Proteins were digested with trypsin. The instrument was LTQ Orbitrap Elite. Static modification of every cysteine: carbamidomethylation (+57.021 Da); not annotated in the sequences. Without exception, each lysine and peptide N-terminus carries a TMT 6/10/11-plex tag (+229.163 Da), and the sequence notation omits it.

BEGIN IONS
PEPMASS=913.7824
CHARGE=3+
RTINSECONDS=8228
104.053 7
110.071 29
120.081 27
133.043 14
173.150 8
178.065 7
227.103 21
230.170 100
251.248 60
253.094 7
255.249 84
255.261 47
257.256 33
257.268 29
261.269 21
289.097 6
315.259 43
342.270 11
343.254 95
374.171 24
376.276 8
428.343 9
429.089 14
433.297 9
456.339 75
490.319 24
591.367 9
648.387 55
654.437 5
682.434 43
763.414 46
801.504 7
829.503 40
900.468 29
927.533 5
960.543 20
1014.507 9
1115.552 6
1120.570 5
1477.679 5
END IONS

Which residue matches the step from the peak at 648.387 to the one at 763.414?
Difference 115.027, in line with asparagine (N) with deamidation (residue mass 115.027).

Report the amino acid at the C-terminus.
K (lysine).

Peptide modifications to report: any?
Yes, the peptide has deamidation on N16.

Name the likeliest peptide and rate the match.
IIPEFMCQGGDFTNHN[+0.9840]GTGGK
Probability correct: 99%

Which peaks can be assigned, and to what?
imm. M = 104.053 | imm. H = 110.071 | imm. F = 120.081 | imm. C(cam) = 133.043 | int. PE = 227.103 | cleaved tag = 230.170 | int. HN[+0.9840] = 253.094 | int. CQ = 289.097 | a1 = 315.259 | b1 = 343.254 | int. PEF = 374.171 | y1 = 376.276 | a2 = 428.343 | y2 = 433.297 | b2 = 456.339 | y3 = 490.319 | y4 = 591.367 | y5 = 648.387 | a4 = 654.437 | b4 = 682.434 | y6 = 763.414 | a5 = 801.504 | b5 = 829.503 | y7 = 900.468 | b6 = 960.543 | y8 = 1014.507 | b7 = 1120.570